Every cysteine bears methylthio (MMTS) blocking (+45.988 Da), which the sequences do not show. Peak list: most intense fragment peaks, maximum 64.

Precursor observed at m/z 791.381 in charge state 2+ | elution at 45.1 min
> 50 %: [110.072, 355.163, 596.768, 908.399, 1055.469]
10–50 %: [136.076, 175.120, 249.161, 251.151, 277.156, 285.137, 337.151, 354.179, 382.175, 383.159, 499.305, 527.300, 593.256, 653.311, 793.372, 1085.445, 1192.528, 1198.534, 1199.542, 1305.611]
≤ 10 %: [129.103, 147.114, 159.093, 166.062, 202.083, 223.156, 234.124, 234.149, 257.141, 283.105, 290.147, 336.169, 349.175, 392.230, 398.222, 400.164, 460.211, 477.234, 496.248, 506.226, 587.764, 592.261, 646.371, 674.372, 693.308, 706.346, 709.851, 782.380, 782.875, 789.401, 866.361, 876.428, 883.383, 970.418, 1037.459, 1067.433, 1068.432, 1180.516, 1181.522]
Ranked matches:
* YIIHFDSISSEDR - very high, 99%
Chemical formula: C70H104N18O24 | Theoretical neutral mass: 1580.7471 Da | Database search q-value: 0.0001 | From protein: Long-chain-fatty-acid--CoA ligase 1 (FAA1, P30624) | Protein's organism: Saccharomyces cerevisiae | Measured neutral mass: 1580.747 Da
Interpreted peaks: imm. H at 110.07, imm. Y at 136.08, y1 at 175.12, int(IH-CO) at 223.16, a2 at 249.16, int(IH) at 251.15, int(HF-CO) at 257.14, b2 at 277.16, int(HF) at 285.14, y2 at 290.15, int(IHF) at 398.22, int(HFD) at 400.16, a4 at 499.31, y4 at 506.23, b4 at 527.30, y10-H2O(2+) at 587.76, y5 at 593.26, y10(2+) at 596.77, a5 at 646.37, y11(2+) at 653.31, b5 at 674.37, y6 at 706.35, y12(2+) at 709.85, precursor-H2O(2+) at 782.38, precursor-NH3(2+) at 782.88, b6 at 789.40, y7 at 793.37, b7 at 876.43, y8 at 908.40, y9-H2O at 1037.46, y9 at 1055.47, y10 at 1192.53, y11 at 1305.61

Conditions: The sample was taken from Saccharomyces cerevisiae. Sample details: material: mitochondria; method: Orbitrap Exploris 480, DDA positive mode. The digesting enzyme was trypsin.